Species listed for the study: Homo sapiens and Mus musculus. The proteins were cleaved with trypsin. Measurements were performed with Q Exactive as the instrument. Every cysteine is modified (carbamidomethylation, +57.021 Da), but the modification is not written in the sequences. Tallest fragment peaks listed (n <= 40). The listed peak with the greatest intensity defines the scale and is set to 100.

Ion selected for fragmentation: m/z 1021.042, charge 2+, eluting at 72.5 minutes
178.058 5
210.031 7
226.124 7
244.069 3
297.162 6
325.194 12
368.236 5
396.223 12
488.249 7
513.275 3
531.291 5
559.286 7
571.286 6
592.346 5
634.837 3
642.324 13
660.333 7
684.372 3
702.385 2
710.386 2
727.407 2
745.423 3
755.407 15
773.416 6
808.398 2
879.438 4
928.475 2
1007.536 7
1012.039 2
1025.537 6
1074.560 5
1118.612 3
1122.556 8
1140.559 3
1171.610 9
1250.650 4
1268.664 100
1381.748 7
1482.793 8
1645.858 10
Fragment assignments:
* 1074.560 = y9
* 1171.610 = y10
* 1268.664 = y11
* 634.837 = y11++
* 1381.748 = y12
* 1482.793 = y13
* 1645.858 = y14
* 396.223 = b4
* 559.286 = b5
* 660.333 = b6
* 773.416 = b7
* 1250.650 = y11-H2O
* 928.475 = y16-NH3++
* 642.324 = b6-H2O
* 755.407 = b7-H2O
* 531.291 = a5
* 745.423 = a7
* 1012.039 = p-H2O++
* 488.249 = PQVY internal
* 702.385 = PQVYTI internal
Putative IDs:
1. APQVYTIPPPKEQMAKDK: highly likely, 90%
PTMs: none
Elemental formula: C92H149N23O27S
Monoisotopic mass: 2040.0714 Da
Share of listed intensity explained: 70%
Precursor neutral mass: 2040.069 Da
Residues the ladder does not order: A1-V4, P10-K18